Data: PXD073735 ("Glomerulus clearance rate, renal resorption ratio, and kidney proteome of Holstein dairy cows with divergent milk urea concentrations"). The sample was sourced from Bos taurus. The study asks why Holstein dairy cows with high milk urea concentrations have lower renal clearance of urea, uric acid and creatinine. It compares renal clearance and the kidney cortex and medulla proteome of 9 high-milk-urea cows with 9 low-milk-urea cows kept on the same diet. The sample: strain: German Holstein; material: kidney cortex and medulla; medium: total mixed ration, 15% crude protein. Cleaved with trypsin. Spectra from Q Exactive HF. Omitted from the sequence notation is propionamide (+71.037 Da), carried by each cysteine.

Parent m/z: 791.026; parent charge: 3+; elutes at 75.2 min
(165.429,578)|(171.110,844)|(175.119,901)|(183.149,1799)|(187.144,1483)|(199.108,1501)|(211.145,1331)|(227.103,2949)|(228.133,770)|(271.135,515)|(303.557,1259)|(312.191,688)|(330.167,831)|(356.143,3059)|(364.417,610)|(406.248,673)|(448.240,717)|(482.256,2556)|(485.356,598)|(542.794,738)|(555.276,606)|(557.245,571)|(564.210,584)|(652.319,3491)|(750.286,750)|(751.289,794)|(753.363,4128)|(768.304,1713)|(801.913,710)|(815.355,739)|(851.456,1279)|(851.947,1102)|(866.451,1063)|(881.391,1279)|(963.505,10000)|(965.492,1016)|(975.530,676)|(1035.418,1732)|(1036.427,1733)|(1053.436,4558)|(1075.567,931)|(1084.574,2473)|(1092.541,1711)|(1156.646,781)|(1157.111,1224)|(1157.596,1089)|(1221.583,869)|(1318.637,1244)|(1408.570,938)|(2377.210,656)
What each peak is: 171.11: int(LG), 175.12: y1, 183.15: int(PL-CO), 199.11: int(PE-CO), 211.15: int(PL), 227.10: int(PE), 312.19: int(PLT), 356.14: int(PEE), 482.26: y8++, 564.21: b6-H2O, 652.32: y5, 750.29: b7-H2O, 753.36: y6, 768.30: b7, 866.45: y7, 881.39: b8, 963.51: y8, 1035.42: b10-H2O, 1036.43: b10-H2O 13C, 1053.44: b10, 1092.54: y9, 1221.58: y10, 1318.64: y11, 1408.57: b13
First choice: EGGHSNWLGDPEEPLTGFSWR, 99%
PTMs: none | Monoisotopic mass: 2370.0665 Da | Intensity explained: 69% | Cleavages seen: 10 of 20 | Protein: Atlastin GTPase 3 (ATL3, A0AAA9TZB6) | Protein positions: 170-190 | Organism: Bos taurus | Order taken from the database: E1-W7, G9-D10, G17-W20